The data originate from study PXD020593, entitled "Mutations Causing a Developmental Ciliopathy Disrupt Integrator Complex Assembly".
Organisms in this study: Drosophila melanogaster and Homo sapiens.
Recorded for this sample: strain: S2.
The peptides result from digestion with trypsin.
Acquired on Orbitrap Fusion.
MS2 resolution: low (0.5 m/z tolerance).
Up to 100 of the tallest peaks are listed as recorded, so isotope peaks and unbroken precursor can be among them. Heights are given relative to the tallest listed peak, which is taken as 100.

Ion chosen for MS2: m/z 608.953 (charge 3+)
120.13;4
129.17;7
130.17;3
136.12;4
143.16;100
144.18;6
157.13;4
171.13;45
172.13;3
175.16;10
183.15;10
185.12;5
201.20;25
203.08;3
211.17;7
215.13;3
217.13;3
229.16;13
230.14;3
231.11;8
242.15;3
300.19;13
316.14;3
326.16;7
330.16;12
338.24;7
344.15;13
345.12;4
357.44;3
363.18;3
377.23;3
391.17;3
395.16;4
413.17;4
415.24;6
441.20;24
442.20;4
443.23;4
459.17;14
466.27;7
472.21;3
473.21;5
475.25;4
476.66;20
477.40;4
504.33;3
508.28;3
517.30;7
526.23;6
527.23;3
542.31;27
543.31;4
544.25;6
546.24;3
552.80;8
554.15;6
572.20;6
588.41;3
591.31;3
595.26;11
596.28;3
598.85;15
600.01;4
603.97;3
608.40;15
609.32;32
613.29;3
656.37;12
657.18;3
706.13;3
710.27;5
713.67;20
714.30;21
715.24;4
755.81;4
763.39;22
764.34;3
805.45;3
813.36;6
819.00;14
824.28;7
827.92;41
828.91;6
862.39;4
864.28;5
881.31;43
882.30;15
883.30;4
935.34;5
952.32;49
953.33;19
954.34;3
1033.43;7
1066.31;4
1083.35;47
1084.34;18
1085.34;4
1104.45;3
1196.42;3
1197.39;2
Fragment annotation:
m/z 175.16: y(1)
m/z 338.24: y(2)
m/z 466.27: y(3)
m/z 595.26: y(4)
m/z 710.27: y(5)
m/z 824.28: y(6)
m/z 881.31: y(7)
m/z 441.20: y(7) 2+
m/z 952.32: y(8)
m/z 476.66: y(8) 2+
m/z 1083.35: y(9)
m/z 542.31: y(9) 2+
m/z 1196.42: y(10)
m/z 598.85: y(10) 2+
m/z 656.37: y(11) 2+
m/z 713.67: y(12) 2+
m/z 763.39: y(13) 2+
m/z 827.92: y(14) 2+
m/z 171.13: b(2)
m/z 300.19: b(3)
m/z 819.00: y(14)-H2O 2+
m/z 143.16: a(2)
m/z 136.12: immonium Y
m/z 596.28: y(4) 13C
m/z 882.30: y(7) 13C
m/z 953.33: y(8) 13C
m/z 1084.34: y(9) 13C
m/z 1197.39: y(10) 13C
Matches:
- AVEVDDIMAGNDEKYR (99%)
Modifications: none | Elemental formula: C76H121N21O29S | Theoretical neutral mass: 1823.8360 Da | Intensity explained: 59% | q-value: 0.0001 | From protein: GH08712p (Snr1, Q24090) | Protein's organism: Drosophila melanogaster | Measured neutral mass: 1823.837 Da